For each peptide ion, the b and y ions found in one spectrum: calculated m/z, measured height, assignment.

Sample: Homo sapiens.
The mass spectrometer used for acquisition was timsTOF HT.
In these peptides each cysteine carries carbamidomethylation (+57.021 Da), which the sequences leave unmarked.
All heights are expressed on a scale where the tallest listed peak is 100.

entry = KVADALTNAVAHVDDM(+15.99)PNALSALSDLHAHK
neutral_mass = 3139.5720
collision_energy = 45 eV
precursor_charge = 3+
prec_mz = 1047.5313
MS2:
[355.2088,49] [y(3)]
[485.2718,78] [b(5)]
[492.2677,33] [y(4)]
[492.2797,69] [b(10)^2]
[596.3276,39] [y(11)^2]
[605.3518,66] [y(5)]
[645.8619,54] [b(13)^2]
[699.4036,39] [b(7)]
[720.3787,46] [y(6)]
[737.3940,39] [y(14)^2]
[807.4108,42] [y(7)]
[810.9117,66] [y(15)^2]
[834.4065,66] [b(16)^2]
[920.4948,58] [y(8)]
[925.9387,76] [y(17)^2]
[975.4729,39] [y(18)^2]
[991.5320,88] [y(9)]
[1044.0023,34] [y(19)^2]
[1054.5891,39] [b(11)]
[1075.5310,41] [b(21)^2]
[1078.5640,56] [y(10)]
[1079.5209,81] [y(20)^2]
[1111.0496,89] [b(22)^2]
[1167.5916,50] [b(23)^2]
[1191.6481,48] [y(11)]
[1268.6211,100] [b(25)^2]
[1272.1190,75] [y(24)^2]
[1290.7164,52] [b(13)]
[1421.6931,31] [y(27)^2]
[1457.2117,48] [y(28)^2]
[1473.7809,44] [y(14)]

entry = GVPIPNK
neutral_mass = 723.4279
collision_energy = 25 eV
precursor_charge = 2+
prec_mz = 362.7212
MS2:
[254.1499,1] [b(3)]
[261.1557,7] [y(2)]
[358.2085,100] [y(3)]
[471.2926,21] [y(4)]
[568.3453,9] [y(5)]

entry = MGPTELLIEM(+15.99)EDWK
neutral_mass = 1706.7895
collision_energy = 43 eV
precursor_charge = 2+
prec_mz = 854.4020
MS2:
[286.1220,27] [b(3)]
[333.1921,64] [y(2)]
[387.1697,23] [b(4)]
[448.2191,51] [y(3)]
[516.2123,65] [b(5)]
[577.2617,23] [y(4)]
[629.2963,29] [b(6)]
[724.2971,73] [y(5)]
[742.3804,100] [b(7)]
[853.3397,57] [y(6)]
[855.4645,24] [b(8)]
[966.4237,70] [y(7)]
[984.5070,13] [b(9)]
[1079.5078,67] [y(8)]
[1131.5425,24] [b(10)]
[1192.5918,41] [y(9)]
[1260.5851,16] [b(11)]
[1321.6344,71] [y(10)]
[1375.6119,12] [b(12)]
[1422.6821,20] [y(11)]
[1576.7563,20] [y(13)]

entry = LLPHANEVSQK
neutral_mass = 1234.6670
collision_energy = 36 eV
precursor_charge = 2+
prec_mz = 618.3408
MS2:
[227.1754,10] [b(2)]
[275.1714,8] [y(2)]
[324.2282,12] [b(3)]
[362.2034,24] [y(3)]
[461.2718,26] [y(4)]
[461.2871,16] [b(4)]
[532.3242,13] [b(5)]
[590.3144,30] [y(5)]
[646.3671,9] [b(6)]
[704.3574,45] [y(6)]
[775.3945,100] [y(7)]
[775.4097,13] [b(7)]
[874.4781,11] [b(8)]
[912.4534,55] [y(8)]
[961.5101,19] [b(9)]
[1009.5062,75] [y(9)]
[1089.5687,9] [b(10)]
[1122.5902,8] [y(10)]

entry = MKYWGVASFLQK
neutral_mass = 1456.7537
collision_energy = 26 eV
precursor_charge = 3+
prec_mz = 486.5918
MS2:
[275.1714,41] [y(2)]
[388.2554,55] [y(3)]
[423.2061,58] [b(3)]
[535.3239,100] [y(4)]
[622.3559,54] [y(5)]
[663.8639,38] [y(11)^2]
[666.3068,37] [b(5)]
[693.3930,50] [y(6)]
[765.3752,24] [b(6)]
[792.4614,23] [y(7)]

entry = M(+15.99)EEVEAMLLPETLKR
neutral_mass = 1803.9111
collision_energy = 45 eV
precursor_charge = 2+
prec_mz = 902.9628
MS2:
[277.0853,33] [b(2)]
[303.2139,15] [y(2)]
[406.1279,78] [b(3)]
[416.2980,29] [y(3)]
[505.1963,100] [b(4)]
[517.3456,12] [y(4)]
[634.2389,17] [b(5)]
[646.3882,27] [y(5)]
[705.2760,34] [b(6)]
[743.4410,40] [y(6)]
[836.3165,19] [b(7)]
[856.5251,56] [y(7)]
[949.4005,37] [b(8)]
[969.6091,15] [y(8)]
[1062.4846,10] [b(9)]
[1100.6497,32] [y(9)]
[1171.6868,15] [y(10)]
[1300.7294,41] [y(11)]
[1399.7977,11] [y(12)]
[1528.8403,11] [y(13)]